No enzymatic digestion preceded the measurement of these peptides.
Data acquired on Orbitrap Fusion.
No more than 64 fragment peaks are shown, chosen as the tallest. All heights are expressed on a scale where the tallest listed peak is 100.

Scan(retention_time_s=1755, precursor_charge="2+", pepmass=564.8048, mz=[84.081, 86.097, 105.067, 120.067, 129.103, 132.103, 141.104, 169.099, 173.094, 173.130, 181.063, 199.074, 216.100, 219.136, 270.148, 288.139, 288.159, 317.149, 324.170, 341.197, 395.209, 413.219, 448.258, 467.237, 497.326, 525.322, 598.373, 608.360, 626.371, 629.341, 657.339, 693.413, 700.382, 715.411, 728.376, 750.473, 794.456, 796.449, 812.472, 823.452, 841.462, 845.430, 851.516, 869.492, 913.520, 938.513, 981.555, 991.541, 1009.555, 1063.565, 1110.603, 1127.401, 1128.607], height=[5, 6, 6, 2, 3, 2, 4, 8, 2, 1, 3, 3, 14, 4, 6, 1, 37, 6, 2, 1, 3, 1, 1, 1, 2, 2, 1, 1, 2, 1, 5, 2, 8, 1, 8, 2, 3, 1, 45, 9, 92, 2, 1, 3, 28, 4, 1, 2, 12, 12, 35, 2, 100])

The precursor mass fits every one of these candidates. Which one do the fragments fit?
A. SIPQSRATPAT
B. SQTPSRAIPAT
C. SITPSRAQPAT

(B)
Match counts for b and y ions: 5 for A, 12 for B and 5 for C.

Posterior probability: 99%
Annotation: y1+ = 120.07 | y3+ = 288.16 | y7+ = 715.41 | y8+ = 812.47 | y9+ = 913.52 | b2+ = 216.10 | b3+ = 317.15 | b6+ = 657.34 | b7+ = 728.38 | b8+ = 841.46 | b9+ = 938.51 | b10+ = 1009.56 | y2-H2O+ = 173.09 | y3-H2O+ = 270.15 | y8-H2O+ = 794.46 | y9-H2O++ = 448.26 | b2-NH3+ = 199.07 | b8-H2O+ = 823.45 | b10-H2O+ = 991.54 | a6+ = 629.34 | a7+ = 700.38 | a10+ = 981.56 | parent+ = 1128.61 | int. PA-CO = 141.10 | int. PA = 169.10 | int. PSR = 341.20 | int. PSRAI = 525.32 | L/I immonium = 86.10